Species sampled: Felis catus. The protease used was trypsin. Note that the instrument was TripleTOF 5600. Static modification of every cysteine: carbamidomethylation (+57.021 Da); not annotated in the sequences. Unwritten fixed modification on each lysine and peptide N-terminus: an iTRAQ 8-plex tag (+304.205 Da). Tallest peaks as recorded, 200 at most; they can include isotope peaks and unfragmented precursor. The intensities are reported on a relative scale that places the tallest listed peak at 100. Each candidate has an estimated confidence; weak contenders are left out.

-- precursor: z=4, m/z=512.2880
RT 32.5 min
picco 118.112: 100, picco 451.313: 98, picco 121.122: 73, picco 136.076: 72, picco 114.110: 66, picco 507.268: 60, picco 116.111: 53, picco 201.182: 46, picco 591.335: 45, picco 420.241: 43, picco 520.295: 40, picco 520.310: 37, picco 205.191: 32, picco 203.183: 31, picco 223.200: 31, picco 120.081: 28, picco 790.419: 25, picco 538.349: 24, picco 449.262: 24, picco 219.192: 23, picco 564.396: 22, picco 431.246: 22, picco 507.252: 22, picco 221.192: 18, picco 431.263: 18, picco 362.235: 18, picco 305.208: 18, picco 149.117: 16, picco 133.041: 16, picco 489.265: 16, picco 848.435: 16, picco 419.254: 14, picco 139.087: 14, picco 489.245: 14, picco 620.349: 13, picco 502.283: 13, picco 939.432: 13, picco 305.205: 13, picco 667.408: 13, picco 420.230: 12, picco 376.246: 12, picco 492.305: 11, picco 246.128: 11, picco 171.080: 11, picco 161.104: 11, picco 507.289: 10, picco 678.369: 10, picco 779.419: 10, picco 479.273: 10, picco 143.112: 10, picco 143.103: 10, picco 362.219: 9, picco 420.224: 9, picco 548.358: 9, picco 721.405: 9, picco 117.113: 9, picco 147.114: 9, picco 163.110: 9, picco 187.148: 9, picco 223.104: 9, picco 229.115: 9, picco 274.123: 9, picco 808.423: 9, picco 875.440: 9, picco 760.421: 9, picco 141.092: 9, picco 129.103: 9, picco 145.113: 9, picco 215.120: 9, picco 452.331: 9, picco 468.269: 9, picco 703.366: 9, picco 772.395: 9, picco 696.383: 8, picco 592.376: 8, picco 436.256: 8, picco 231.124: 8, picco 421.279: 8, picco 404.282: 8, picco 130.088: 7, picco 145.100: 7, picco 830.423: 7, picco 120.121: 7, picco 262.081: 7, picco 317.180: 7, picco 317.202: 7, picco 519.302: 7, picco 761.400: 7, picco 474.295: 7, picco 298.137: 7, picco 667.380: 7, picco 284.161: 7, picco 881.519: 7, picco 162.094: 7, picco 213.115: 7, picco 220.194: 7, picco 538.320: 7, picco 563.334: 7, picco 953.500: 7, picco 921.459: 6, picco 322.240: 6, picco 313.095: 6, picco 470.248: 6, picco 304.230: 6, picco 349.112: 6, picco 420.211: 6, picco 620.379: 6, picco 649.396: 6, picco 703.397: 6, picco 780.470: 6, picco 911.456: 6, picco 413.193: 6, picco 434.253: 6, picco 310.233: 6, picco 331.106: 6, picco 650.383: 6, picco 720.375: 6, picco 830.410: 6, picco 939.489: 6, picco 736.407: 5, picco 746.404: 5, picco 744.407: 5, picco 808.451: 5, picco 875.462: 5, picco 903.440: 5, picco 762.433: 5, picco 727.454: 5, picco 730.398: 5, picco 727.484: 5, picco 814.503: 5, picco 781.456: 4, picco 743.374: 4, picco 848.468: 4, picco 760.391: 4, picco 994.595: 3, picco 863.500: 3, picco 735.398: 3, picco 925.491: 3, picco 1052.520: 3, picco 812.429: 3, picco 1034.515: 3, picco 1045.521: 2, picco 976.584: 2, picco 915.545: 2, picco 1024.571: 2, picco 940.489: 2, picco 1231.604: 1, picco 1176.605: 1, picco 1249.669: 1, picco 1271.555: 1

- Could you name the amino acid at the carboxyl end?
  Lysine [K].

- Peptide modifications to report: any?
  No, there is none to report.

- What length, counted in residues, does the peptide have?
  14 amino acid residues.

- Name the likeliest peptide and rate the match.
  GSAASTCILTIESK (secure, 99%)

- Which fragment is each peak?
  114.110 reporter; 116.111 reporter; 117.113 reporter; 118.112 reporter; 120.121 reporter; 121.122 reporter; 133.041 Imm-C(cam); 331.106 internal-STC-H2O; 349.112 internal-STC; 362.235 b1+; 421.279 a2+; 431.263 b2-H2O+; 449.262 b2+; 451.313 y1+; 492.305 a3+; 502.283 b3-H2O+; 520.310 b3+; 538.349 y2+; 591.335 b4+; 667.380 y3+; 678.369 b5+; 761.400 b6-H2O+; 779.419 b6+; 780.470 y4+; 790.419 y12-H2O++; 863.500 y5-H2O+; 881.519 y5+; 911.456 a7+; 939.432 b7+; 976.584 y6-H2O+; 994.595 y6+; 1034.515 b8-H2O+; 1052.520 b8+

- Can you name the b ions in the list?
  b1, b2, b3, b4, b5, b6, b7 and b8.

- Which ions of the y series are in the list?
  y1, y2, y3, y4, y5 and y6.

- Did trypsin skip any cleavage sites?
  None.

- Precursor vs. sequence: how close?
  Taking 512.2895 as the calculated m/z, the error equals -2.9 ppm.